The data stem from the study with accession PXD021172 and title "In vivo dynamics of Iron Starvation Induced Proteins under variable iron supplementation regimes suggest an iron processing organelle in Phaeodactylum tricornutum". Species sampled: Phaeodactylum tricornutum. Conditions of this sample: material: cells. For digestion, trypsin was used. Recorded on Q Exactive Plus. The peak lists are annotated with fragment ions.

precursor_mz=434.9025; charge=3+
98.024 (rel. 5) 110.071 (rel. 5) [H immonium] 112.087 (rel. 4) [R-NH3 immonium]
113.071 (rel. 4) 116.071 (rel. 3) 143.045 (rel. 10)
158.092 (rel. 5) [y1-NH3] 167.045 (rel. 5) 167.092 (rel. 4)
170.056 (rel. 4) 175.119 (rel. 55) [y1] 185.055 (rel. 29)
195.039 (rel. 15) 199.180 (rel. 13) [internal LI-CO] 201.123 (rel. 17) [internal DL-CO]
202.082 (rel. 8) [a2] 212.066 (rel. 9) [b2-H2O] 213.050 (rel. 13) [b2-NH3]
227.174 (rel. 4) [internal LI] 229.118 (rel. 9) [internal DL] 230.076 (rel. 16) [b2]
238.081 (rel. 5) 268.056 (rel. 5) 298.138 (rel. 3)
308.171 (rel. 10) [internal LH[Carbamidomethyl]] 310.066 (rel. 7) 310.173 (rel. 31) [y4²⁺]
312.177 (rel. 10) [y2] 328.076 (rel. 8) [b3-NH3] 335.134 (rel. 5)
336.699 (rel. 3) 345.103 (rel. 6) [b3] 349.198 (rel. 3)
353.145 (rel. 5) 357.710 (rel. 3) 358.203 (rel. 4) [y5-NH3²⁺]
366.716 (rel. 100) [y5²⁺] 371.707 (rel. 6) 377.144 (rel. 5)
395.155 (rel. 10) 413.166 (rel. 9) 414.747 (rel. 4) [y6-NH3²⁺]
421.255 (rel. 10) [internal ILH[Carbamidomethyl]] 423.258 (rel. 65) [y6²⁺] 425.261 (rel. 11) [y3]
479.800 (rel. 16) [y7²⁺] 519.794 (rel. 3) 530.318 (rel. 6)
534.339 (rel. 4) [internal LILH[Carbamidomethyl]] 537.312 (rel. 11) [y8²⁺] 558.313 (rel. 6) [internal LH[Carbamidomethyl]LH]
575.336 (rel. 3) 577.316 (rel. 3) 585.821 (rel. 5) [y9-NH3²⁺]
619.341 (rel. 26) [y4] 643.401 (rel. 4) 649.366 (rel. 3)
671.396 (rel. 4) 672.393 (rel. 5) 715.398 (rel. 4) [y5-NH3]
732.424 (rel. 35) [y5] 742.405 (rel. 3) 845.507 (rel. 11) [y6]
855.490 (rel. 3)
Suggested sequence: DNDLILH[Carbamidomethyl]LHR (0.90)
Modified residues: carbamidomethylation on H7
Formula: C56H91N19O17
Precursor mass error: +1.3 ppm
Backbone bonds with an ion: 8 of 9
Source protein: Ribulose bisphosphate carboxylase large chain (rbcL, Q9TK52)
Residues: 289-298
Protein's organism: Phaeodactylum tricornutum
Measured neutral mass: 1301.686 Da